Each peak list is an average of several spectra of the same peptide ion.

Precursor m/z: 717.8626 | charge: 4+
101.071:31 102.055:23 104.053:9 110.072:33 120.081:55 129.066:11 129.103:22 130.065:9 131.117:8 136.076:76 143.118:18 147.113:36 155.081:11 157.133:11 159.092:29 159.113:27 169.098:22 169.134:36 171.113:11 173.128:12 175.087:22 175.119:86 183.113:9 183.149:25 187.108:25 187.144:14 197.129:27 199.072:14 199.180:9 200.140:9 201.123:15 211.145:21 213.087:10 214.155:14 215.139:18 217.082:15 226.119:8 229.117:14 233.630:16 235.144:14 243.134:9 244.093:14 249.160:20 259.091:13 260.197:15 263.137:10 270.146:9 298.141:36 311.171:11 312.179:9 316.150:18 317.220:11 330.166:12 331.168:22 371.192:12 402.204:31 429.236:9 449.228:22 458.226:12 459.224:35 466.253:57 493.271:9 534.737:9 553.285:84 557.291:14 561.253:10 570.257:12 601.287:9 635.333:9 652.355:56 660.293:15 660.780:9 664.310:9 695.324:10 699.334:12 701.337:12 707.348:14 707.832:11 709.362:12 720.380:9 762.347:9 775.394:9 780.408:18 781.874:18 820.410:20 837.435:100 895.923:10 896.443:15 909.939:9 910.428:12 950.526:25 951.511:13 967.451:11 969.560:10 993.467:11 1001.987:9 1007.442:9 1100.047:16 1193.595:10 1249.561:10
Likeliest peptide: VSELQIPVNAGSVDMLDQLGQVSPGHR plus a sodium ion in place of a proton (+21.982 Da), site not determined
Reliability: very strong, 99%
Protein: Diaminopimelate decarboxylase (lysA, P00861)
Residues: 112-138
Protein's organism: Escherichia coli
Peak labels: 837.435 = y8, 175.119 = y1, 553.285 = y5, 466.253 = y4, 652.355 = y6, 298.141 = b3-H2O, 110.072 = Imm-H, 101.071 = Imm-Q, 159.113 = a2, 950.526 = y9, 187.108 = b2, 102.055 = Imm-E, 169.098 = b2-H2O, 449.228 = y4-NH3, 820.410 = y8-NH3, 316.150 = b3, 780.408 = y7, 233.630 = y4++, 1100.047 = y21++, 557.291 = b5, 371.192 = internal ELQ, 458.226 = internal SELQ, 701.337 = y20+++, 330.166 = internal SEL, 993.467 = y19-NH3++, 311.171 = internal PVN, 1193.595 = y11, 1001.987 = y19++, 635.333 = y6-NH3, 312.179 = y2, 104.053 = Imm-M, 429.236 = b4

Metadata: The sample comes from Escherichia coli. Ions fragmented via HCD.